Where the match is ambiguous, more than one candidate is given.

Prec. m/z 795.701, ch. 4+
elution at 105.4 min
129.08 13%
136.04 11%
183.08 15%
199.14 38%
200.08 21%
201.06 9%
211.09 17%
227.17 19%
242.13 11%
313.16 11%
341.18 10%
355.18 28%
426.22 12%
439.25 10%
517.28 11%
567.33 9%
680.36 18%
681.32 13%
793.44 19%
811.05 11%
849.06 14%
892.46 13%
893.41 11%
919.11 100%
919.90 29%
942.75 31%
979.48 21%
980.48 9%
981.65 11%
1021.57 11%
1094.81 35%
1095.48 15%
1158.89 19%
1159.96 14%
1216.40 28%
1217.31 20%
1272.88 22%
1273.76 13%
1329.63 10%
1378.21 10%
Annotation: 136.04 -> Y immonium; 199.14 -> a2; 227.17 -> b2; 355.18 -> b3; 426.22 -> b4; 517.28 -> y5; 680.36 -> y6; 793.44 -> y7; 811.05 -> y21^3+; 849.06 -> y22^3+; 892.46 -> y8; 919.11 -> y24^3+; 942.75 -> y25^3+; 1021.57 -> y9; 1094.81 -> y19^2+; 1158.89 -> y20^2+; 1216.40 -> y21^2+; 1272.88 -> y22^2+; 1329.63 -> y23^2+; 1378.21 -> y24^2+
Interpretation: LLQAPLIDQPLELRDKAMLEVLYATGLR (0.90)
Modified residues: none
Calculated mass: 3178.7788 Da
Share of listed intensity explained: 62%
Backbone bonds with an ion: 13 of 27
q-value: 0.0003
Precursor neutral mass: 3178.775 Da
Residues the ladder does not order: P10-L19, A24-R28

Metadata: Digestion was done with trypsin. The peptide ions were fragmented by HCD; the mass spectrometer was Orbitrap Fusion. Fragment m/z values are accurate only to about 0.5.